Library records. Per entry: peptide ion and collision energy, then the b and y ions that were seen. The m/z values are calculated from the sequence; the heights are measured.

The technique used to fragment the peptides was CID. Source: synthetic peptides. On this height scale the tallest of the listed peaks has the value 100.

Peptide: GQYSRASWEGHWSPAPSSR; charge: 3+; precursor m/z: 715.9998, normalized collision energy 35
223.622 | 1 y4^2; 259.140 | 1 y5^2; 262.151 | 1 y2; 307.666 | 2 y6^2; 332.164 | 1 b6^2
349.151 | 2 b3; 349.183 | 2 y3; 351.182 | 1 y7^2; 436.183 | 2 b4; 444.222 | 1 y8^2
446.236 | 11 y4; 512.752 | 10 y9^2; 517.273 | 4 y5; 533.241 | 2 b9^2; 541.262 | 8 y10^2
561.752 | 1 b10^2; 592.284 | 3 b5; 605.784 | 2 y11^2; 614.326 | 82 y6; 630.281 | 69 b11^2
663.321 | 3 b6; 701.358 | 100 y7; 723.321 | 12 b12^2; 742.339 | 2 y13^2; 750.353 | 3 b7
766.837 | 73 b13^2; 777.858 | 1 y14^2; 815.363 | 3 b14^2; 850.882 | 12 b15^2; 855.908 | 1 y15^2
887.437 | 58 y8; 899.408 | 2 b16^2; 899.424 | 2 y16^2; 936.432 | 4 b8; 942.924 | 1 b17^2
986.440 | 1 b18^2; 1024.496 | 1 y9; 1065.475 | 19 b9; 1081.517 | 2 y10; 1122.496 | 17 b10
1210.560 | 1 y11; 1259.555 | 6 b11; 1396.639 | 1 y12; 1445.635 | 1 b12; 1532.667 | 1 b13

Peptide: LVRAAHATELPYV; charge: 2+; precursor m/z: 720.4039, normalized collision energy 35
213.160 | 1 b2; 281.150 | 4 y2; 324.701 | 1 b6^2; 360.219 | 1 b7^2; 369.261 | 1 b3
378.202 | 38 y3; 410.743 | 1 b8^2; 440.298 | 1 b4; 465.240 | 1 y8^2; 475.264 | 8 b9^2
491.286 | 7 y4; 500.759 | 1 y9^2; 511.335 | 5 b5; 531.806 | 18 b10^2; 536.277 | 1 y10^2
580.333 | 18 b11^2; 614.328 | 1 y11^2; 620.329 | 1 y5; 648.394 | 16 b6; 661.864 | 29 b12^2
663.862 | 2 y12^2; 792.414 | 2 y7; 820.479 | 4 b8; 929.473 | 3 y8; 949.521 | 14 b9
1000.510 | 1 y9; 1062.605 | 100 b10; 1071.547 | 1 y10; 1159.658 | 1 b11; 1227.648 | 1 y11
1322.722 | 1 b12; 1326.716 | 1 y12

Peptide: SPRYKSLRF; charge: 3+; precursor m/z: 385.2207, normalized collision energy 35
166.086 | 9 y1; 171.100 | 1 b3^2; 185.092 | 4 b2; 218.139 | 1 y3^2; 252.632 | 21 b4^2
261.655 | 18 y4^2; 316.679 | 74 b5^2; 322.187 | 25 y2; 325.703 | 8 y5^2; 341.193 | 8 b3
360.195 | 21 b6^2; 407.235 | 2 y6^2; 416.737 | 1 b7^2; 435.271 | 31 y3; 485.285 | 16 y7^2
494.788 | 5 b8^2; 504.257 | 75 b4; 522.303 | 100 y4; 533.811 | 37 y8^2; 632.352 | 35 b5
650.398 | 2 y5; 719.383 | 1 b6; 813.462 | 1 y6; 832.468 | 1 b7

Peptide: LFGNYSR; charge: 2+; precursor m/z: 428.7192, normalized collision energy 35
175.119 | 2 y1; 261.160 | 27 b2; 262.151 | 6 y2; 270.132 | 1 y4^2; 318.181 | 2 b3
372.177 | 6 y6^2; 425.214 | 1 y3; 432.224 | 1 b4; 539.257 | 3 y4; 596.279 | 100 y5
743.347 | 13 y6

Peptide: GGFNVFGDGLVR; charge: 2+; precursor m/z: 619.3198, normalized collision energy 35
175.119 | 1 y1; 262.119 | 4 b3; 274.187 | 5 y2; 376.162 | 4 b4; 382.208 | 1 y7^2
387.271 | 2 y3; 444.293 | 36 y4; 475.230 | 40 b5; 488.764 | 3 y9^2; 559.320 | 8 y5
562.298 | 7 y10^2; 616.341 | 1 y6; 622.298 | 2 b6; 679.320 | 2 b7; 763.410 | 100 y7
794.347 | 5 b8; 851.368 | 1 b9; 862.478 | 13 y8; 964.452 | 5 b10; 976.521 | 7 y9
1063.521 | 8 b11; 1123.589 | 1 y10

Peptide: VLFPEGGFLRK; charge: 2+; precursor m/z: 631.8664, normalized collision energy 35
213.160 | 9 b2; 303.214 | 1 y2; 339.208 | 1 y6^2; 360.228 | 5 b3; 403.730 | 2 y7^2
416.298 | 1 y3; 452.256 | 67 y8^2; 457.281 | 1 b4; 525.790 | 100 y9^2; 558.814 | 1 b10^2
563.366 | 1 y4; 582.332 | 8 y10^2; 586.324 | 2 b5; 620.388 | 2 y5; 643.345 | 1 b6
677.409 | 14 y6; 700.366 | 1 b7; 806.452 | 6 y7; 847.435 | 1 b8; 903.505 | 64 y8
960.519 | 1 b9; 1050.573 | 10 y9; 1116.620 | 1 b10; 1163.657 | 1 y10

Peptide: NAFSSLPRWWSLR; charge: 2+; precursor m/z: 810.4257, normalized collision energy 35
288.203 | 18 y2; 333.156 | 51 b3; 375.235 | 24 y3; 420.188 | 15 b4; 437.233 | 3 b8^2
452.251 | 3 y6^2; 500.777 | 17 y7^2; 507.220 | 1 b5; 557.319 | 27 y8^2; 561.314 | 41 y4
600.835 | 16 y9^2; 620.304 | 14 b6; 623.312 | 3 b10^2; 644.352 | 17 y10^2; 717.357 | 37 b7
723.370 | 11 b12^2; 747.394 | 100 y5; 753.404 | 41 y12^2; 873.458 | 33 b8; 1000.548 | 24 y7
1059.537 | 20 b9; 1113.632 | 7 y8; 1200.664 | 15 y9; 1245.616 | 25 b10; 1287.696 | 5 y10
1332.648 | 21 b11; 1434.764 | 4 y11; 1445.732 | 81 b12; 1505.801 | 3 y12

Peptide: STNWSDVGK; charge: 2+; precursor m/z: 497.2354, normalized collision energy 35
147.113 | 1 y1; 189.087 | 13 b2; 204.134 | 7 y2; 253.134 | 1 y5^2; 303.130 | 12 b3
303.203 | 12 y3; 346.174 | 1 y6^2; 403.196 | 30 y7^2; 418.230 | 5 y4; 453.719 | 5 y8^2
489.209 | 100 b4; 505.262 | 25 y5; 576.241 | 2 b5; 691.268 | 30 b6; 691.341 | 30 y6
790.337 | 5 b7; 805.384 | 52 y7; 847.358 | 2 b8; 906.432 | 1 y8

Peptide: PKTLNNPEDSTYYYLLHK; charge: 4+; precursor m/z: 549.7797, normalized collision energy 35
164.105 | 1 b3^2; 199.132 | 1 y3^2; 225.139 | 1 y5^3; 226.155 | 2 b2; 277.668 | 2 b5^2
284.172 | 2 y2; 327.203 | 1 b3; 333.848 | 1 y7^3; 334.690 | 3 b6^2; 337.205 | 3 y5^2
367.531 | 1 y8^3; 383.216 | 2 b7^2; 396.541 | 1 y9^3; 397.256 | 5 y3; 418.737 | 4 y6^2
434.884 | 2 y10^3; 440.287 | 3 b4; 447.738 | 4 b8^2; 477.898 | 1 y11^3; 500.269 | 4 y7^2
505.251 | 7 b9^2; 510.249 | 96 y12^3; 510.340 | 96 y4; 554.330 | 8 b5; 586.277 | 3 y14^3
594.308 | 4 y9^2; 599.291 | 4 b11^2; 623.972 | 1 y15^3; 651.822 | 27 y10^2; 657.655 | 3 y16^3
668.373 | 12 b6; 673.403 | 9 y5; 680.823 | 7 b12^2; 684.002 | 4 b17^3; 700.353 | 5 y17^3
716.343 | 13 y11^2; 762.354 | 3 b13^2; 764.870 | 100 y12^2; 765.425 | 100 b7; 821.891 | 4 y13^2
836.466 | 8 y6; 843.886 | 1 b14^2; 878.912 | 1 y14^2; 894.468 | 1 b8; 900.428 | 1 b15^2
935.455 | 1 y15^2; 956.970 | 1 b16^2; 999.530 | 2 y7; 1009.495 | 1 b9; 1025.500 | 1 b17^2
1050.026 | 1 y17^2; 1096.527 | 1 b10; 1100.578 | 1 y8; 1187.609 | 1 y9; 1197.575 | 1 b11
1302.636 | 1 y10; 1431.679 | 1 y11

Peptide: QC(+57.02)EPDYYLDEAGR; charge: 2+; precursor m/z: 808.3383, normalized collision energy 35
232.140 | 3 y2; 289.096 | 5 b2; 303.178 | 11 y3; 418.139 | 12 b3; 432.220 | 20 y4
515.192 | 1 b4; 547.247 | 49 y5; 551.246 | 1 y9^2; 599.772 | 79 y10^2; 630.219 | 4 b5
660.331 | 72 y6; 664.294 | 7 y11^2; 744.309 | 5 y12^2; 793.282 | 8 b6; 823.394 | 100 y7
956.345 | 4 b7; 986.458 | 32 y8; 1069.430 | 3 b8; 1101.485 | 7 y9; 1184.456 | 4 b9
1198.537 | 91 y10; 1313.499 | 2 b10; 1327.580 | 20 y11; 1384.536 | 3 b11; 1441.558 | 1 b12